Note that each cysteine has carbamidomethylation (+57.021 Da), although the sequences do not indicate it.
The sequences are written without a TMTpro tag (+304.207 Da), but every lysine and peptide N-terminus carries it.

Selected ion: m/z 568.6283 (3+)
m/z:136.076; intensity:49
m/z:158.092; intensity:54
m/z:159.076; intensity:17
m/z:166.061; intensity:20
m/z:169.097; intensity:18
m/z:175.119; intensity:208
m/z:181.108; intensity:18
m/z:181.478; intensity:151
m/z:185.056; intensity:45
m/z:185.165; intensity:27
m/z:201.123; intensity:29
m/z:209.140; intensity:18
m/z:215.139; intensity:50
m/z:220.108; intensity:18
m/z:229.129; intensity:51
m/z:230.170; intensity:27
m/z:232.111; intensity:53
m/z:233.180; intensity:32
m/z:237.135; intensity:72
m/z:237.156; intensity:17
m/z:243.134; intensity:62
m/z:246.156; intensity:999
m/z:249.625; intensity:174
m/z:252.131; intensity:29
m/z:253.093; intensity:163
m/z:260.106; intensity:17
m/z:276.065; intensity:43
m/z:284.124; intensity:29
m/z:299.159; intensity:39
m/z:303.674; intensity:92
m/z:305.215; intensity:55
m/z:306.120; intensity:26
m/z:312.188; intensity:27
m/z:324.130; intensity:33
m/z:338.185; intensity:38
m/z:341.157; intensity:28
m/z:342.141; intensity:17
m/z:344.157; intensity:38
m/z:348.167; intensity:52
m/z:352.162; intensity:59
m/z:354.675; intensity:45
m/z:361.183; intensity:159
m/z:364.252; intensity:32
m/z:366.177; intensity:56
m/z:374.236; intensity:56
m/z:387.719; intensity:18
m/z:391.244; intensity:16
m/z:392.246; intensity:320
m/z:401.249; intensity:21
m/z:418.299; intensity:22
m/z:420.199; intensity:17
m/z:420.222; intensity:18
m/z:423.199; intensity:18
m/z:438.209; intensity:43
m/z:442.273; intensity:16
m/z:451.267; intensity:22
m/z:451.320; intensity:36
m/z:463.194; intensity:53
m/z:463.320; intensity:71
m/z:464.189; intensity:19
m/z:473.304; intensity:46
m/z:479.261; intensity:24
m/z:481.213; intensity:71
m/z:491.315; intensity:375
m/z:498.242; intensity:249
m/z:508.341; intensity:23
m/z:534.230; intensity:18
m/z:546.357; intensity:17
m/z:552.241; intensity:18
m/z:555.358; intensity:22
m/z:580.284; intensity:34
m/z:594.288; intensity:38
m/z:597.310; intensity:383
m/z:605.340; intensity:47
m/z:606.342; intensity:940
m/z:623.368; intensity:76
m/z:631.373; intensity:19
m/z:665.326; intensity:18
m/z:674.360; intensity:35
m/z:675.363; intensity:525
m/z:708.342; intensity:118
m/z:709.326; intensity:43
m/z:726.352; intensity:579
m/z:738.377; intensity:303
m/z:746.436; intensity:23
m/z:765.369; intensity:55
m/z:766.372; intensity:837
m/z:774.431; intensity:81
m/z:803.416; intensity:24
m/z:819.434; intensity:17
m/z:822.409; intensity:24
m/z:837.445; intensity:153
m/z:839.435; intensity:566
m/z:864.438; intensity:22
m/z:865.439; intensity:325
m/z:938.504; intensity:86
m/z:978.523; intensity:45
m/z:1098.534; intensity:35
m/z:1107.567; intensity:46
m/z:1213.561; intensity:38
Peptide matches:
1) SVDCVIEVHDAR (0.99)
Mods: only the fixed ones; Monoisotopic mass: 1702.8633 Da; Explained intensity: 79%; Source protein: Mitochondrial ribosome-associated GTPase 1 (Mtg1, Q8R2R6); Position in protein: 47-58; Taxon: Mus musculus; Order not shown by the fragments: none
Marked peaks: 175.119 y1 +R | 246.156 y2 +A | 361.183 y3 +D | 498.242 y4 +H | 249.625 y4++ | 597.310 y5 +V | 299.159 y5++ | 726.352 y6 +E | 839.435 y7 +I | 420.222 y7++ | 938.504 y8 +V | 1098.534 y9 +C | 1213.561 y10 +D | 392.246 b1 +S | 491.315 b2 +V | 606.342 b3 +D | 766.372 b4 +C | 865.439 b5 +V | 978.523 b6 +I | 1107.567 b7 +E | 158.092 y1-NH3 | 229.129 y2-NH3 | 344.157 y3-NH3 | 481.213 y4-NH3 | 580.284 y5-NH3 | 708.342 y6-H2O | 709.326 y6-NH3 | 354.675 y6-H2O++ | 822.409 y7-NH3 | 473.304 b2-H2O | 364.252 a1 | 463.320 a2 | 738.377 a4 | 837.445 a5 | 209.140 internal-VH-CO | 215.139 internal-IE-CO | 232.111 internal-CV-CO | 237.135 internal-VH | 243.134 internal-IE | 253.093 internal-HD | 260.106 internal-CV | 276.065 internal-DC | 324.130 internal-HDA | 348.167 internal-EVH-H2O | 352.162 internal-VHD | 366.177 internal-EVH | 423.199 internal-VHDA | 479.261 internal-IEVH | 305.215 cleaved tag

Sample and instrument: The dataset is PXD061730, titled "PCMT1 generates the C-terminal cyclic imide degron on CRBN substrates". The study's record names Homo sapiens and Mus musculus. Urea lysis, reduction and alkylation, methanol-chloroform precipitation, Lys-C/trypsin digestion, TMTpro 16-plex labelling, high-pH reverse-phase fractionation into 20 pooled fractions, LC-MS/MS on an Orbitrap Eclipse. Sample conditions: run type: fraction series; material: hippocampus; tmt channels: wild type and Crbn knockout mice (4 each); fraction: 14. Peptides were generated by digestion with trypsin. Setup: Orbitrap Eclipse, HCD.